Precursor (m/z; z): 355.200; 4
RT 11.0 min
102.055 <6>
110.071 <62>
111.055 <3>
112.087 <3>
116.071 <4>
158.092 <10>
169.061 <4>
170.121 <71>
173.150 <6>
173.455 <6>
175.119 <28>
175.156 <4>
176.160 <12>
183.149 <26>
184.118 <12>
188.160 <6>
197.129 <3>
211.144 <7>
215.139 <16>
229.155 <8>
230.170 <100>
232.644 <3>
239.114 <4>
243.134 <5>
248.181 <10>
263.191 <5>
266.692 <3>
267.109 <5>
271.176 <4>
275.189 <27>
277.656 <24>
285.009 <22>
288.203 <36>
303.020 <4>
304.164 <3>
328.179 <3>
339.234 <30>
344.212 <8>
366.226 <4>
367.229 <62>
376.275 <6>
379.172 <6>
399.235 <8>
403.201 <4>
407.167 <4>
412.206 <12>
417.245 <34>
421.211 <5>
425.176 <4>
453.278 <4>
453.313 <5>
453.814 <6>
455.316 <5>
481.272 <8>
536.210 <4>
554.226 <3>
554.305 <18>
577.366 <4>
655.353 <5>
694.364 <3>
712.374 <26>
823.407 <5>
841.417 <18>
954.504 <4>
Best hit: (+229.16)-HPLEGTHELR
Reliability: 0.99
Mods: a TMT 6/10/11-plex tag on the N-terminus
Elemental formula: C59[13C]4H101N18[15N]O18
Theoretical neutral mass: 1416.7677 Da
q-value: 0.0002
Organism: Homo sapiens
Observed mass: 1416.771 Da
Order not fixed by the main ion series: none
Assignments: 175.119 -> y1, 288.203 -> y2, 417.245 -> y3, 554.305 -> y4, 277.656 -> y4++, 655.353 -> y5, 328.179 -> y5++, 712.374 -> y6, 841.417 -> y7, 421.211 -> y7++, 954.504 -> y8, 367.229 -> b1, 184.118 -> b1++, 232.644 -> b2++, 577.366 -> b3, 158.092 -> y1-NH3, 271.176 -> y2-NH3, 399.235 -> y3-H2O, 694.364 -> y6-H2O, 823.407 -> y7-H2O, 412.206 -> y7-H2O++, 339.234 -> a1, 183.149 -> int(PL-CO), 211.144 -> int(PL), 215.139 -> int(LE-CO), 239.114 -> int(TH), 243.134 -> int(LE), 267.109 -> int(HE), 425.176 -> int(EGTH), 102.055 -> immonium E, 110.071 -> immonium H, 112.087 -> immonium R-NH3, 230.170 -> intact tag

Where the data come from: Species of origin: Homo sapiens. Recorded for this sample: material: sperm from semen; clinical group: normal. Cleaved with trypsin. Instrument: Orbitrap Fusion; fragmentation: HCD.